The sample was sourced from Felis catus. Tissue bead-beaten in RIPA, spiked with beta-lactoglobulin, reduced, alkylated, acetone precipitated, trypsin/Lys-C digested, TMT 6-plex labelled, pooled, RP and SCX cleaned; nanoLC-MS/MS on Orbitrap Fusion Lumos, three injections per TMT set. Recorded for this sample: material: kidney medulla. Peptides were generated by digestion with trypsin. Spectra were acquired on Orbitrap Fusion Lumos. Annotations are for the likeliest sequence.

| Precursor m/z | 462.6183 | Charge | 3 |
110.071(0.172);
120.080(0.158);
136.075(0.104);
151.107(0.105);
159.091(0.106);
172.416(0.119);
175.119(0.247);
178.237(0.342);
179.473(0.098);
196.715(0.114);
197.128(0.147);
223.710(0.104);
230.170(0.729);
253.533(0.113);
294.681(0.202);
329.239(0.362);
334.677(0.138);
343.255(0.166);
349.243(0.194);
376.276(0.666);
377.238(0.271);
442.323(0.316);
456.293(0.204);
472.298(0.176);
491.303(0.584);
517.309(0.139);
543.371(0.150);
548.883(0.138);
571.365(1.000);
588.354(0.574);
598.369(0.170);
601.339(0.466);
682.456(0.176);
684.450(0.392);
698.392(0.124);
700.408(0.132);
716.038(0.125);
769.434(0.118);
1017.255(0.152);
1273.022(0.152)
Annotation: {"376.276": "y1 +K[TMT6plex]", "491.303": "y2 +D", "588.354": "y3 +P", "294.681": "y3^2", "329.239": "b1 +[TMT6plex]-V", "442.323": "b2 +I", "571.365": "b3 +E", "684.450": "b4 +L", "543.371": "a3", "230.170": "whole tag"}
First choice: [TMT6plex]-VIELNPDK[TMT6plex] [99%]
Error: -0.1 ppm
Matched intensity: 50%
Bonds covered: 7 of 7
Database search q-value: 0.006
Taxon: Felis catus
Precursor neutral mass: 1384.833 Da
Order taken from the database: none